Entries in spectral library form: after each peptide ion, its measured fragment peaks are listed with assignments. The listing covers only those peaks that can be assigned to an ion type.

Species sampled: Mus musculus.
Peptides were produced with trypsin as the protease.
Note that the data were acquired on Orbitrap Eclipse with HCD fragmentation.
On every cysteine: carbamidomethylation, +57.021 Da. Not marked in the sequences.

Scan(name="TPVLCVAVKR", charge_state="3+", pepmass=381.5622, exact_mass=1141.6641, mzs=np.array([84.0818,86.0975,158.0946,171.1155,175.1214,303.2185,366.7185,402.2881,423.2621,473.3257,572.3975,732.4302,845.5158]), intensities=np.array([28,100,12,14,45,11,16,18,14,40,27,36,14]), assignment=["imm K-NH3","imm L/I","y_1-NH3","a_2","y_1","y_2","y_6++","y_3","y_7++","y_4","y_5","y_6","y_7"])
Chance of being right: 0.99